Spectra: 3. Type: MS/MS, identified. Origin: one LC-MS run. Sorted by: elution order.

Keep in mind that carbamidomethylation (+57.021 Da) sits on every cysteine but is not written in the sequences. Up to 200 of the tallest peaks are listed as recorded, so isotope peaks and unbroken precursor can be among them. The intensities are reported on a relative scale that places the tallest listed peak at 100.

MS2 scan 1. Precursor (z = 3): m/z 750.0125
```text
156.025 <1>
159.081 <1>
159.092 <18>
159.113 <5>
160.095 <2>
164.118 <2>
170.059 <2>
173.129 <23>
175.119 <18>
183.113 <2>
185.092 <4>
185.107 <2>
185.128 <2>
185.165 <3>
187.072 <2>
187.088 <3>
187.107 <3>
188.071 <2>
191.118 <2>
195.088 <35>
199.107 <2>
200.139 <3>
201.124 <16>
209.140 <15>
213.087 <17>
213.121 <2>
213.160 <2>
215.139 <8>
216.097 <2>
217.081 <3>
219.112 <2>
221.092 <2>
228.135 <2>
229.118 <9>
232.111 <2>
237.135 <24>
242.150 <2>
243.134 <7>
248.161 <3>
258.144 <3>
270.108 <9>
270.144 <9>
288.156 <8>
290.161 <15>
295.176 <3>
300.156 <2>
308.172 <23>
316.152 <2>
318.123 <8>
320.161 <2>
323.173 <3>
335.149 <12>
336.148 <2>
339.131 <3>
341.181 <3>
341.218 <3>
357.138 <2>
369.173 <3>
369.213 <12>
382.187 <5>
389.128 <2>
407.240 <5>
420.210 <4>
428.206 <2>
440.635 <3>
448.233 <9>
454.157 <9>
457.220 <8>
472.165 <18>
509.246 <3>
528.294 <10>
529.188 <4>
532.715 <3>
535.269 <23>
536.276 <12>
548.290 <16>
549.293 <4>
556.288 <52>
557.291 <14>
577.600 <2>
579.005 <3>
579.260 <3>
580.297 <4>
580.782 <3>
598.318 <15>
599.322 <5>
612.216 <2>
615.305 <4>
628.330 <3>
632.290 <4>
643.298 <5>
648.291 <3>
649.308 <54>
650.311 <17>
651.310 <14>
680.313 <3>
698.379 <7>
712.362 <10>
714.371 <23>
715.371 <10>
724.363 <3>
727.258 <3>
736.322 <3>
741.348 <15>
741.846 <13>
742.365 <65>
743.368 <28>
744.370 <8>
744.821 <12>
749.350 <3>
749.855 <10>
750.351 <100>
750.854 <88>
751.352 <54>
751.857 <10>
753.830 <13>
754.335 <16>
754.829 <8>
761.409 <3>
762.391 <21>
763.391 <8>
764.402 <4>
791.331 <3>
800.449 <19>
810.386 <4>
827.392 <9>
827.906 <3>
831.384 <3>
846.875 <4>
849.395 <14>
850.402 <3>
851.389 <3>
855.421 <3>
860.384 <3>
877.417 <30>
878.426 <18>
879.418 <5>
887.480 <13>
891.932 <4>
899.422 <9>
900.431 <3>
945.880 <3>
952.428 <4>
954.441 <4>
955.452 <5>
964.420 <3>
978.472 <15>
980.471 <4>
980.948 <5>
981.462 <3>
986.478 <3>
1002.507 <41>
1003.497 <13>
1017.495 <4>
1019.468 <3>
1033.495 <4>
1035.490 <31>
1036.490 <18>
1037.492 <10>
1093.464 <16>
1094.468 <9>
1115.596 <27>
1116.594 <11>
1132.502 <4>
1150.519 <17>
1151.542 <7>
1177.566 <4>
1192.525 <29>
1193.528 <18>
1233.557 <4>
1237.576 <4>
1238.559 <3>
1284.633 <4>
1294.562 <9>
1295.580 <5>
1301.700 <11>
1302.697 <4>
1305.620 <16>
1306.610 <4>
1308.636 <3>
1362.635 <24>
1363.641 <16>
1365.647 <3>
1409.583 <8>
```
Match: HVYGVWPDGSDGTDINSLCR (99%)
Bonds covered: 16 of 19 | Observed mass: 2247.016 Da
Annotated peaks: b6 at 742.365; y5 at 649.308; b5 at 556.288; y9 at 1035.490; y7 at 877.417; b6 iso1 at 743.368; b2 at 237.135; y4 at 535.269; SL-CO internal at 173.129; a6 at 714.371; y6 at 762.391; immonium W at 159.092; PDGSD internal at 472.165; y1 at 175.119; y7 iso1 at 878.426; y9 iso1 at 1036.490; PD internal at 213.087; y10 at 1150.519; y5 iso1 at 650.311; SL internal at 201.124; y14(2+) iso1 at 754.335; a2 at 209.140; y8 at 978.472; y5 iso2 at 651.310; b5 iso1 at 557.291; y14(2+) at 753.830; y2 at 335.149; y4 iso1 at 536.276; y14-H2O(2+) at 744.821; a6 iso1 at 715.371; y9 iso2 at 1037.492; a5 at 528.294; PDG internal at 270.108; b4(2+) at 229.118; y12 at 1294.562; y3 at 448.233; b6 iso2 at 744.370; y2-NH3 at 318.123; b4 at 457.220; y6 iso1 at 763.391; y13 at 1409.583; b3-H2O at 382.187; b7(2+) at 420.210; y10-H2O at 1132.502; PDGSDG internal at 529.188; b8 at 954.441; y5-NH3 at 632.290; PD-CO internal at 185.092; y9-H2O at 1017.495; y15(2+) at 846.875; IN-CO internal at 200.139; y7-NH3 at 860.384; y9-H2O(2+) at 509.246; b6-H2O at 724.363; TD internal at 217.081; PDGS internal at 357.138; immonium W iso1 at 160.095; SL-H2O internal at 183.113; DGTD internal at 389.128; y5-H2O(2+) at 316.152; VYG internal at 320.161; IN internal at 228.135; YG internal at 221.092

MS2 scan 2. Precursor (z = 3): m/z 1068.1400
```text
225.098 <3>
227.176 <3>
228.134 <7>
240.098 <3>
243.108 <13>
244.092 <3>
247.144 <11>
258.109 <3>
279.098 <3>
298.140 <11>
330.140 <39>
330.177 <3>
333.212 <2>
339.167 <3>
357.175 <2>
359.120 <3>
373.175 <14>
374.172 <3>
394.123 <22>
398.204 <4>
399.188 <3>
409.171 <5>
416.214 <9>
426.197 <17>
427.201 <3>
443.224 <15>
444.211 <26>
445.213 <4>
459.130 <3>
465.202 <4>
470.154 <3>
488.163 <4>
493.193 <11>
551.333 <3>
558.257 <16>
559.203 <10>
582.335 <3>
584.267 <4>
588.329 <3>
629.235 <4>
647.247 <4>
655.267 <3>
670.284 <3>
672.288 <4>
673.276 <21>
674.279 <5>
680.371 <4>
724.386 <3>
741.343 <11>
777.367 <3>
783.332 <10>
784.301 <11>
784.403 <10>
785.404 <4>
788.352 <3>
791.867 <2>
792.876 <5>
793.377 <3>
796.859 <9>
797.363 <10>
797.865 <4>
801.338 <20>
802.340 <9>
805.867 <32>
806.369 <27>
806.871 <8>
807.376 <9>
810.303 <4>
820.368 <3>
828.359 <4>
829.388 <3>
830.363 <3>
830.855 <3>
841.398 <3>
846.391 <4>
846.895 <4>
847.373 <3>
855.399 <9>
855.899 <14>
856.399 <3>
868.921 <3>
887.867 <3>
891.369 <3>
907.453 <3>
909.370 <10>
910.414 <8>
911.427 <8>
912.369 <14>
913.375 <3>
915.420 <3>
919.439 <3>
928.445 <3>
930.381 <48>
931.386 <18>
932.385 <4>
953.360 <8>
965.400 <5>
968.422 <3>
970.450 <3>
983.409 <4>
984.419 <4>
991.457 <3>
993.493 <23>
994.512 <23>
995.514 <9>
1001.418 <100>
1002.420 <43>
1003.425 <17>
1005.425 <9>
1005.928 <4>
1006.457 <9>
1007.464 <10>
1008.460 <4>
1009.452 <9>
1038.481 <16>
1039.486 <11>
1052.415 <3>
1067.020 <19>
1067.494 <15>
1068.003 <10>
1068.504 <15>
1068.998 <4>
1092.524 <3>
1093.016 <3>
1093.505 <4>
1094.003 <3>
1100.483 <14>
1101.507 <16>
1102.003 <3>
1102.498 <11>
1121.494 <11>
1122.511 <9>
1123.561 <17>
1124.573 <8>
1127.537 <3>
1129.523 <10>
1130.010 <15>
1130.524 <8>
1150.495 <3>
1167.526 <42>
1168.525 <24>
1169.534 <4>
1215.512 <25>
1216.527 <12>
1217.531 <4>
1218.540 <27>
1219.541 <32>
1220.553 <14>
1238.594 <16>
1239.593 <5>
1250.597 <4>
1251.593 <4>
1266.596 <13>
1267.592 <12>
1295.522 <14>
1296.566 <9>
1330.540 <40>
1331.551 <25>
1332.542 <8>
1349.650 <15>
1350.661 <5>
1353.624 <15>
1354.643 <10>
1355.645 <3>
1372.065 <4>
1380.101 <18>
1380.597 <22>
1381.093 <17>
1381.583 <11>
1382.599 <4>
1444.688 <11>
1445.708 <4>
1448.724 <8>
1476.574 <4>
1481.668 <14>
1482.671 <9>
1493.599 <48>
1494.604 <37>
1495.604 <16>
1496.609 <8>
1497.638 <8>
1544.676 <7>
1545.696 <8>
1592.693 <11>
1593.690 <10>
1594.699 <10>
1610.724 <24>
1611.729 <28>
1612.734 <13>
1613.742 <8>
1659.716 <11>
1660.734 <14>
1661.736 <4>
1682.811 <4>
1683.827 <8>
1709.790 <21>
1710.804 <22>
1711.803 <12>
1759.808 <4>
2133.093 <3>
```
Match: DSLGAPSRPIEDDQEVYDDVAEQDDISSH (99%)
Bonds covered: 20 of 28 | Observed mass: 3201.398 Da
Annotated peaks: y9 at 1001.418; y13 at 1493.599; y8 at 930.381; y9 iso1 at 1002.420; y12 at 1330.540; y3 at 330.140; y13 iso1 at 1494.604; b15(2+) at 805.867; b15 iso1 at 1611.729; b15(2+) iso1 at 806.369; b5 at 444.211; y11 at 1215.512; y12 iso1 at 1331.551; b15 at 1610.724; YDD internal at 394.123; y24(2+) iso1 at 1380.597; b16 iso1 at 1710.804; y6 at 673.276; b16 at 1709.790; y7 at 801.338; y8 iso1 at 931.386; y24(2+) at 1380.101; b11 at 1123.561; y9 iso2 at 1003.425; b5-H2O at 426.197; y24(2+) iso2 at 1381.093; b20(2+) at 1101.507; y5 at 558.257; b12 at 1238.594; y13 iso2 at 1495.604; b13 at 1353.624; y4 at 443.224; b4 at 373.175; b16(2+) iso1 at 855.899; y10 at 1100.483; y8-H2O at 912.369; b14 at 1481.668; b15 iso2 at 1612.734; y2 at 243.108; b16 iso2 at 1711.803; b14(2+) at 741.343; VYDD internal at 493.193; y7-NH3 at 784.301; b3-H2O at 298.140; y14 at 1592.693; y24(2+) iso3 at 1381.583; b15-NH3(2+) at 797.363; y14 iso2 at 1594.699; y7-H2O at 783.332; b8 at 784.403; y14 iso1 at 1593.690; y7 iso1 at 802.340; b15(2+) iso3 at 807.376; b14 iso1 at 1482.671; b16(2+) at 855.399; a5 at 416.214; b15-H2O(2+) at 796.859; b15(2+) iso2 at 806.871; y13 iso3 at 1496.609; b11 iso1 at 1124.573; b15 iso3 at 1613.742; y12 iso2 at 1332.542; y6 iso1 at 674.279; b12 iso1 at 1239.593; b5 iso1 at 445.213; b15-NH3(2+) iso1 at 797.865; b16-H2O(2+) iso1 at 846.895; b8 iso1 at 785.404; PSRPIE internal at 680.371; b25-NH3(2+) at 1372.065; EDDQ internal at 488.163; b16-H2O(2+) at 846.391; y8 iso2 at 932.385; y9-H2O at 983.409; y9-H2O iso1 at 984.419; y13-NH3 at 1476.574; b16(2+) iso2 at 856.399; QEV-H2O internal at 339.167; y8-H2O iso1 at 913.375; b5-H2O iso1 at 427.201; YD internal at 279.098; b20(2+) iso1 at 1102.003; y6-H2O at 655.267; QE internal at 258.109; DDQ internal at 359.120; DQ internal at 244.092; y2-H2O at 225.098; QE-H2O internal at 240.098; QEV internal at 357.175

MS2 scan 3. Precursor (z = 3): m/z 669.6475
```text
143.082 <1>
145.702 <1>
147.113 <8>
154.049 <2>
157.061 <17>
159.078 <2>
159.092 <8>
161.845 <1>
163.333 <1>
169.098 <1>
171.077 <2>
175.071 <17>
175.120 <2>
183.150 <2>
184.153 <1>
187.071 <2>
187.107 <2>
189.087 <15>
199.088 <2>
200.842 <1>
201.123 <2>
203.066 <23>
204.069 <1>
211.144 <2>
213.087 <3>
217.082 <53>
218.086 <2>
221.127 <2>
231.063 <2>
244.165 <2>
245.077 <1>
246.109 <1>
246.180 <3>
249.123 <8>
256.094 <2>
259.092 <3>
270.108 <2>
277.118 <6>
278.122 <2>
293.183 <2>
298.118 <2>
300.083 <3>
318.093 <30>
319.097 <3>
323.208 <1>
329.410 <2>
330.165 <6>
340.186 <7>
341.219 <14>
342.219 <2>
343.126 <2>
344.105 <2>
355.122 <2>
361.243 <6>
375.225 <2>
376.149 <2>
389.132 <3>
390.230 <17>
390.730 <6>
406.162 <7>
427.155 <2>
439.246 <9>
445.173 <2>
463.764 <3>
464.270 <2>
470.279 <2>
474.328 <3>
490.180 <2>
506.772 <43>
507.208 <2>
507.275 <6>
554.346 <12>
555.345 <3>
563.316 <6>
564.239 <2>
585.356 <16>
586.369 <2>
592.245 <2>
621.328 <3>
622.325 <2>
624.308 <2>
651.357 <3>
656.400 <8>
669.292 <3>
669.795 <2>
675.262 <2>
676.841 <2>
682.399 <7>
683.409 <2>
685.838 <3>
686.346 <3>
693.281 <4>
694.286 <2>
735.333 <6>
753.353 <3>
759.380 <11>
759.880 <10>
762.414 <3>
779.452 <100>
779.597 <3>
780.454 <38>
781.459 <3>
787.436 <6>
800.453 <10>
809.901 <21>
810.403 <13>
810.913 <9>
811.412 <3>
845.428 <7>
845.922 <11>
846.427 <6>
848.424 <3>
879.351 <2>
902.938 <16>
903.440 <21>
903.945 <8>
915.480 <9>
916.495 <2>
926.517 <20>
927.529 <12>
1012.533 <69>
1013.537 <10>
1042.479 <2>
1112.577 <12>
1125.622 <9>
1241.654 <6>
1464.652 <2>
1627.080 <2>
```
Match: SDDATFEEWFPQGRPPK (99%)
Bonds covered: 13 of 16 | Observed mass: 2005.921 Da
Annotated peaks: y7 at 779.452; y7 iso1 at 780.454; b3 at 318.093; b2 at 203.066; y15(2+) iso1 at 903.440; y13(2+) at 809.901; y8 at 926.517; a2 at 175.071; y7(2+) at 390.230; y15(2+) at 902.938; y3 at 341.219; y13(2+) iso1 at 810.403; y5 at 554.346; y12(2+) at 759.380; y12(2+) iso1 at 759.880; y15(2+) iso2 at 903.945; TF internal at 249.123; immonium W at 159.092; y1 at 147.113; y6 at 682.399; FEE internal at 406.162; y14(2+) at 845.428; y7(2+) iso1 at 390.730; FE internal at 277.118; y10 at 1241.654; b4 at 389.132; y11(2+) at 685.838; y11(2+) iso1 at 686.346; b3-H2O at 300.083; y8(2+) at 463.764; y5 iso1 at 555.345; y7 iso2 at 781.459; EE internal at 259.092; y7-NH3 at 762.414; b3 iso1 at 319.097; y10(2+) at 621.328; y11-H2O(2+) at 676.841; y8(2+) iso1 at 464.270; EEW internal at 445.173; TFEE internal at 507.208; DA internal at 187.071; DA-CO internal at 159.078; y2 at 244.165; FEEW internal at 592.245; b5 at 490.180; y3 iso1 at 342.219; TF-CO internal at 221.127; y6 iso1 at 683.409; FE internal iso1 at 278.122; DD internal at 231.063; y3-H2O at 323.208; b2 iso1 at 204.069

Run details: Organism(s): Homo sapiens. Sample details: material: peripheral blood mononuclear cell nuclear extract; treatment: none (nuclear proteome); extract: nuclear extract, FASP digest; method: label-free, SAX fractionation; fraction: SAX pH 3. Fragmentation was carried out by HCD.